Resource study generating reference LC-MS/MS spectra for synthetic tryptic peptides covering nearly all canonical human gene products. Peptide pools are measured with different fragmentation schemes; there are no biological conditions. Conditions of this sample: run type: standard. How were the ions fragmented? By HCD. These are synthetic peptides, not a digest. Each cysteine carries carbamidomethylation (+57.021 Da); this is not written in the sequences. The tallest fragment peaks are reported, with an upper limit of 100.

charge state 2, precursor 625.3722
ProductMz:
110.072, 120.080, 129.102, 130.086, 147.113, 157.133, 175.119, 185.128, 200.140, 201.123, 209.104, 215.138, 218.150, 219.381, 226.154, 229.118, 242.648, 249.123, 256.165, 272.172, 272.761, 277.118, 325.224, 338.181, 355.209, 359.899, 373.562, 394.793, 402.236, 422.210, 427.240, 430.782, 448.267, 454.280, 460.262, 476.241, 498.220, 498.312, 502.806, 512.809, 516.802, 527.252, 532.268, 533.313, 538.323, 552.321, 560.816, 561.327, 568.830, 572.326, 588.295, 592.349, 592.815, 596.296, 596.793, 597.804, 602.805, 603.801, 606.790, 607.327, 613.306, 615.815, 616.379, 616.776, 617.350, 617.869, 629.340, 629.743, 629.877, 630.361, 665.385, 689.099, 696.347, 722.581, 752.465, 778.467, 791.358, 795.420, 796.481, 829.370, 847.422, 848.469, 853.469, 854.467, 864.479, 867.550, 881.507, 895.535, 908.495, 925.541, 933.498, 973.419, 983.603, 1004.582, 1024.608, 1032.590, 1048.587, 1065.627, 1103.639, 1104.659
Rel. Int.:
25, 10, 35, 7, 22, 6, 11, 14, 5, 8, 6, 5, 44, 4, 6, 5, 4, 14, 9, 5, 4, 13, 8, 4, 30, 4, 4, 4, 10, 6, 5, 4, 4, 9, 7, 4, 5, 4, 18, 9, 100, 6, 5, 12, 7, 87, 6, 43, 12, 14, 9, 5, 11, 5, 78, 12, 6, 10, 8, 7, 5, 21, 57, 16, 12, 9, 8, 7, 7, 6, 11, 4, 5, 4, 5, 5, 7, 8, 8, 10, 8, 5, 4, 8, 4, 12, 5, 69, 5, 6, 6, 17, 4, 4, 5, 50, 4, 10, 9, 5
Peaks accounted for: 516.802 b10++, 552.321 b11++, 895.535 b9, 616.379 precursor-H2O++, 1032.590 b10, 218.150 y2, 129.102 y1-H2O, 355.209 y3, 110.072 imm. H, 147.113 y1, 185.128 b2, 568.830 y11++, 533.313 y10++, 1065.627 y10, 1103.639 b11, 256.165 b3, 454.280 y4, 201.123 y2-NH3, 796.481 b8, 130.086 y1-NH3, 157.133 a2, 209.104 int HA, 200.140 y2-H2O, 881.507 y8, 778.467 b8-H2O, 752.465 y7, 448.267 b9++, 1048.587 y10-NH3, 338.181 y3-NH3, 864.479 y8-NH3
Top hit: IAALERAAVHAK
Assignment confidence: near certain
Precursor mass error: -0.3 ppm; Explained intensity: 51%; Bonds covered: 9 of 11; Order not shown by the fragments: R6-A8